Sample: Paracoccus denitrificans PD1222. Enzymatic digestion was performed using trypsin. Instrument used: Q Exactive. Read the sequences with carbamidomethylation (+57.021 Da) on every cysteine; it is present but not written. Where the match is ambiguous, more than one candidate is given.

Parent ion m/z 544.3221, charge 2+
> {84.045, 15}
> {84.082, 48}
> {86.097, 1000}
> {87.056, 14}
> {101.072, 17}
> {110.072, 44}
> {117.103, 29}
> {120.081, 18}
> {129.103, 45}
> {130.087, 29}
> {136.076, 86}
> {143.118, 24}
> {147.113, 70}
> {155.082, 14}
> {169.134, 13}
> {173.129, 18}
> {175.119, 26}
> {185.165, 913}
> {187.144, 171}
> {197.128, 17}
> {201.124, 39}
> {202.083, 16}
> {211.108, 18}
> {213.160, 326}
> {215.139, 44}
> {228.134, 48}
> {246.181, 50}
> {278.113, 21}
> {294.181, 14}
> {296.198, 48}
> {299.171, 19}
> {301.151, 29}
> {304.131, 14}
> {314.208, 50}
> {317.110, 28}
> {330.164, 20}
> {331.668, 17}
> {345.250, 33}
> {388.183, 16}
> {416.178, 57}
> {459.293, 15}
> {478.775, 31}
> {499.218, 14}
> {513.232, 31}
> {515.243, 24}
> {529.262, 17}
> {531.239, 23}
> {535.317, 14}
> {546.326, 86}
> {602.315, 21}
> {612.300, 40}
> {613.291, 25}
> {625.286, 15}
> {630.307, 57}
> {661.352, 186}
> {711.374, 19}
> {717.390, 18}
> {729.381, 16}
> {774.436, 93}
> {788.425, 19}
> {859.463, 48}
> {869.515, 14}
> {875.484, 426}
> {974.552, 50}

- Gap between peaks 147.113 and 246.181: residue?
  Measured gap 99.068 versus residue mass 99.068: a match to valine (V).

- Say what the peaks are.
  Imm-L/I (86.097), a(2) (185.165), y(8) (875.484), b(2) (213.160), y(6) (661.352), int(TI-CO) (187.144), y(7) (774.436), y(5) (546.326), y(1) (147.113), int(DSNV) (416.178), b(3) (314.208), y(9) (974.552), y(2) (246.181), b(3)-H2O (296.198), Imm-K-NH3 (84.082), y(1)-H2O (129.103), int(TI) (215.139), int(VT) (201.124), y(3) (345.250), y(9)-H2O 2+ (478.775), y(1)-NH3 (130.087), int(SNV) (301.151), int(DSN) (317.110), int(TID) (330.164), int(VT-CO) (173.129), int(TI-H2O) (197.128), int(SN) (202.083), y(4) (459.293), Imm-N (87.056), precursor-H2O 2+ (535.317)

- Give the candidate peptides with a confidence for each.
  IVTIDSNVVK
Estimated probability: 99%
Not ruled out: nothing close